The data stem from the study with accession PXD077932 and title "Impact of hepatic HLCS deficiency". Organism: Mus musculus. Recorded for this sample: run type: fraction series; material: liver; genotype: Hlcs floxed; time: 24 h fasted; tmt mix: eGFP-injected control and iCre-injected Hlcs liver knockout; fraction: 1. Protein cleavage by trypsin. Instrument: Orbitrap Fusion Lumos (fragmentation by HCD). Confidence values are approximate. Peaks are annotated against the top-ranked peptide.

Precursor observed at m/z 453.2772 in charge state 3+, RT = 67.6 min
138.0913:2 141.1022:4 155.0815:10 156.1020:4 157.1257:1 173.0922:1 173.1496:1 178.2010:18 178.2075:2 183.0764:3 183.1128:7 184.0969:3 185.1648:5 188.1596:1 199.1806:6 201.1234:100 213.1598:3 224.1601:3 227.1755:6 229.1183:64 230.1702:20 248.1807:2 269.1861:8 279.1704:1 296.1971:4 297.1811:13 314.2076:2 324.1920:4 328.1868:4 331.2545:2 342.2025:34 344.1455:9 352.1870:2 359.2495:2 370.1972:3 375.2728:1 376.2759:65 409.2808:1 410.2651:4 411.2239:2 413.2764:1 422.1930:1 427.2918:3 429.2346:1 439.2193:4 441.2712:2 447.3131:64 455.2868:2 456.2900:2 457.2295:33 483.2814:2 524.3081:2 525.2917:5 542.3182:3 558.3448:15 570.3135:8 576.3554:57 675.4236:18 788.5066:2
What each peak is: internal LV-CO at 185.1648, internal LL-CO at 199.1806, a2 at 201.1234, internal LV at 213.1598, y2(2+) at 224.1601, internal LL at 227.1755, b2 at 229.1183, tag ion at 230.1702, a3 at 314.2076, b3-H2O at 324.1920, b3 at 342.2025, y1-NH3 at 359.2495, y1 at 376.2759, a4 at 429.2346, b4-H2O at 439.2193, internal DLLV at 441.2712, y2 at 447.3131, internal LLDL at 455.2868, b4 at 457.2295, a5 at 542.3182, y3-H2O at 558.3448, b5 at 570.3135, y3 at 576.3554, y4 at 675.4236, y5 at 788.5066
First choice: DLLDLLVEAK(tmt), secure
Molecular formula: C59[13C]4H109N12[15N]O19 | Monoisotopic mass: 1356.8067 Da | Error: +2.2 ppm | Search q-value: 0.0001